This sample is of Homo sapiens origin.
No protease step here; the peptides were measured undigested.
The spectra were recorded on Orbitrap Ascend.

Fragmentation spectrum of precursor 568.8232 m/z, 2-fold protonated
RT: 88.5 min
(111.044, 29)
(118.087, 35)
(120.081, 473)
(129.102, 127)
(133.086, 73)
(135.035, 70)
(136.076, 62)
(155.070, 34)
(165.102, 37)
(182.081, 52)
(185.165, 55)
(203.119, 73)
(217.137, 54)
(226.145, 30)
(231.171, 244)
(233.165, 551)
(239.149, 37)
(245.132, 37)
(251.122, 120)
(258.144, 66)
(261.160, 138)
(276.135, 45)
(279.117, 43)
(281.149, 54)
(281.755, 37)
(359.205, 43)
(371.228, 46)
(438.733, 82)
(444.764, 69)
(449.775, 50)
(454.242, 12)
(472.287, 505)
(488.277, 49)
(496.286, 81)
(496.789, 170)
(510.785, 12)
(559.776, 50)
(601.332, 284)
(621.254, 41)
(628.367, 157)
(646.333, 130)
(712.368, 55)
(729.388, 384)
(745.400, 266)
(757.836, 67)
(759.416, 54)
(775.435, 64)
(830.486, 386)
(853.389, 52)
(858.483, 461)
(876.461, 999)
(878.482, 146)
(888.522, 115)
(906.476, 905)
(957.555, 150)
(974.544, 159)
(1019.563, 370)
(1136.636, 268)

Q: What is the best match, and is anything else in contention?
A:
  KEKLEFMLV 98%

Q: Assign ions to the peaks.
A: y1 at 118.087; immonium F at 120.081; y2 at 231.171; b2 at 258.144; internal-EKL at 371.228; b5 at 628.367; b6 at 775.435; a7 at 878.482; b7 at 906.476; b8 at 1019.563; p at 1136.636